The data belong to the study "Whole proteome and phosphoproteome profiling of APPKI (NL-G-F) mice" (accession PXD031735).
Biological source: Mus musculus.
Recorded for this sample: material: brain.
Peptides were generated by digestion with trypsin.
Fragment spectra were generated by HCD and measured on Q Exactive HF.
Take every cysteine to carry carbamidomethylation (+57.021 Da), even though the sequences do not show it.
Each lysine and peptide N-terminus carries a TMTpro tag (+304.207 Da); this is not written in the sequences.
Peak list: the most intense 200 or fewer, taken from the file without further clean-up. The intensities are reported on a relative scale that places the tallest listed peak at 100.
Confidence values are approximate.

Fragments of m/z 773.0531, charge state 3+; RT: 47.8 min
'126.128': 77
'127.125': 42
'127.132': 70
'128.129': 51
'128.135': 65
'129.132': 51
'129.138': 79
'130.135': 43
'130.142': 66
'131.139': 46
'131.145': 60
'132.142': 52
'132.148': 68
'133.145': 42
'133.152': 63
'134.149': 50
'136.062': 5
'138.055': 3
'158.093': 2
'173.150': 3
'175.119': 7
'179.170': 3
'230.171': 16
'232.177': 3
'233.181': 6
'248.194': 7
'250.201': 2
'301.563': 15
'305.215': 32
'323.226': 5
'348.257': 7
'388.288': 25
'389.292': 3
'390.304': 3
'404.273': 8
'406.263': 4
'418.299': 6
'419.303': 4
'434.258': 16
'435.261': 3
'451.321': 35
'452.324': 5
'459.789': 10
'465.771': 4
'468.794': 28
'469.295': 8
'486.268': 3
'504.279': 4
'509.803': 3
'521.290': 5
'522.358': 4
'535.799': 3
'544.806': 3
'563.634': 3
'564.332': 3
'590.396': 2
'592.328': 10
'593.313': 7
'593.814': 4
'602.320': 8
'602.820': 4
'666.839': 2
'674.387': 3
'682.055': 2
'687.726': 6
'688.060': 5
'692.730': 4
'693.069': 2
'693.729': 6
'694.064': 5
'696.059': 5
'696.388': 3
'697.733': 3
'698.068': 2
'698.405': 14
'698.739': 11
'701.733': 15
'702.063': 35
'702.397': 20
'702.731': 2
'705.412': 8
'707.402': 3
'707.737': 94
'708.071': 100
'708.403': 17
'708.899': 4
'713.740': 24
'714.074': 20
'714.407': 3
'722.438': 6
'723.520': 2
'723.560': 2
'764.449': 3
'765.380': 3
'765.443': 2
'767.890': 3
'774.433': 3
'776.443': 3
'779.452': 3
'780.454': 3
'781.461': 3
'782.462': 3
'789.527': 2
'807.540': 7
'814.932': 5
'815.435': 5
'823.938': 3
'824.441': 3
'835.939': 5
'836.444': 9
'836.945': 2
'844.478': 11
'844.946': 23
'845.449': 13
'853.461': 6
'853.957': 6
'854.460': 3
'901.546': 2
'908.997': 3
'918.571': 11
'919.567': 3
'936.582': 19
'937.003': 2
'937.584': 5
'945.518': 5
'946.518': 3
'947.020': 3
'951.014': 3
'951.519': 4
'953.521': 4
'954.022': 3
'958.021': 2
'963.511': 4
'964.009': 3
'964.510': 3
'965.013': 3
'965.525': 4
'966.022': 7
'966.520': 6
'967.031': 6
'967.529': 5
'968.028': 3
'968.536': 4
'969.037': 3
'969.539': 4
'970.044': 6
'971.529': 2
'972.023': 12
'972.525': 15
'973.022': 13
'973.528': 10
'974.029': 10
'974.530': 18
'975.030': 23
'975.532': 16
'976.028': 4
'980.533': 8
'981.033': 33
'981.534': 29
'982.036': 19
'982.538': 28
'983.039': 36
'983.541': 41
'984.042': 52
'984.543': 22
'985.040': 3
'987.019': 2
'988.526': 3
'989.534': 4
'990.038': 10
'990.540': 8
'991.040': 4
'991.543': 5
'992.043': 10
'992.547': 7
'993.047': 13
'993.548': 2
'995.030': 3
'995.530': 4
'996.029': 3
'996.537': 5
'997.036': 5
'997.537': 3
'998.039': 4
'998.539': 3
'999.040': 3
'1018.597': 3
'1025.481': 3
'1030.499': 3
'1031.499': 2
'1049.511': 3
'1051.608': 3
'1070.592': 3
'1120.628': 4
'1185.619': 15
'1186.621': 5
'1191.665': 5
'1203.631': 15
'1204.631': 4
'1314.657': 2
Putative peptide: ESALS(ph)RAS(ph)DESLRK, probability 90%; else ESALS(ph)RASDES(ph)LRK, probability 5%
Formula: C78[13C]14H161N23[15N]4O37P2; Monoisotopic mass: 2316.1373 Da; Mass error: +0.1 ppm; Organism: Mus musculus
Explained peaks, taking the likeliest candidate:
129.138: reporter ion
126.128: reporter ion
127.132: reporter ion
132.148: reporter ion
130.142: reporter ion
128.135: reporter ion
133.152: reporter ion
131.145: reporter ion
132.142: reporter ion
128.129: reporter ion
129.132: reporter ion
134.149: reporter ion
131.139: reporter ion
130.135: reporter ion
133.145: reporter ion
127.125: reporter ion
451.321: y1
305.215: intact tag
468.794: y5++
936.582: y5
434.258: b1
918.571: y5-H2O
459.789: y5-H2O++
592.328: b3
469.295: y5++ iso1
404.273: y4++
705.412: b4
807.540: y4
521.290: b2
937.584: y5 iso1
1191.665: y8-H3PO4
452.324: y1 iso1
465.771: b6-H3PO4++
406.263: a1
1120.628: y7-H3PO4
486.268: internal ESLR
674.387: y9-H3PO4++
919.567: y5-H2O iso1
1051.608: y6
564.332: a3
435.261: b1 iso1
789.527: y4-H2O
590.396: y2-NH3